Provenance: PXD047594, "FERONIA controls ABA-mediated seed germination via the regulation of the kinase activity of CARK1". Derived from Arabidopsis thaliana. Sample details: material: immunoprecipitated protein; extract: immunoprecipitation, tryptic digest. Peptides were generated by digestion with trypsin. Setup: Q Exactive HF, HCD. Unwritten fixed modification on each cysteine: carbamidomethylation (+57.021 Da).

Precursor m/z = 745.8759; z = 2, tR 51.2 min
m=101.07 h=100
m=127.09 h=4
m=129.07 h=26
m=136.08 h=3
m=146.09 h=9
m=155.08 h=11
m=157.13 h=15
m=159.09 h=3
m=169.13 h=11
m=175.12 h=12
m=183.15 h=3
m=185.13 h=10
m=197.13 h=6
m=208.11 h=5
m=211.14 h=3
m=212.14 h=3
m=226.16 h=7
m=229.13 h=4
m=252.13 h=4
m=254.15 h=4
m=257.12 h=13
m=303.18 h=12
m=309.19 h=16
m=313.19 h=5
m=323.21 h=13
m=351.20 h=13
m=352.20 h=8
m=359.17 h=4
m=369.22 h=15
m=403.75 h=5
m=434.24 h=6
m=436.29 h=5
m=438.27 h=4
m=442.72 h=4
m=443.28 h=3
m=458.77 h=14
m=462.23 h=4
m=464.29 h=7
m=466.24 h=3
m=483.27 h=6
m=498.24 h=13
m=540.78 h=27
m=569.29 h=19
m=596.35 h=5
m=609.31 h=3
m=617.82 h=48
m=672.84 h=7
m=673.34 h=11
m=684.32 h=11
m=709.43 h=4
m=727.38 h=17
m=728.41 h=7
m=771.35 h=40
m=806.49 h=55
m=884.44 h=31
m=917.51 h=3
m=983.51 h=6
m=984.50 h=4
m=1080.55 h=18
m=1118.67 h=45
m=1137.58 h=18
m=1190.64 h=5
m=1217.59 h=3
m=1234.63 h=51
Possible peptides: {"GAQPGPVLSW[+31.9898]YQR": "85%"}
Modifications: dioxidation on W10
Theoretical neutral mass: 1489.7314 Da
Mass error: +3.9 ppm
Share of listed intensity explained: 59%
Bonds covered: 11 of 12
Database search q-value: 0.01
Order taken from the database: G1-A2
What each peak is: 101.07 -> a2 | 127.09 -> PG-CO internal | 129.07 -> b2 | 136.08 -> imm Y | 155.08 -> PG internal | 159.09 -> imm W | 169.13 -> PV-CO internal | 175.12 -> y1 | 197.13 -> PV internal | 229.13 -> a3 | 257.12 -> b3 | 303.18 -> y2 | 442.72 -> y6^2 | 466.24 -> y3 | 540.78 -> y8^2 | 569.29 -> y9^2 | 609.31 -> y10-NH3^2 | 617.82 -> y10^2 | 672.84 -> y11-H2O^2 | 673.34 -> y11-NH3^2 | 684.32 -> y4 | 771.35 -> y5 | 884.44 -> y6 | 983.51 -> y7 | 1080.55 -> y8 | 1137.58 -> y9 | 1217.59 -> y10-NH3 | 1234.63 -> y10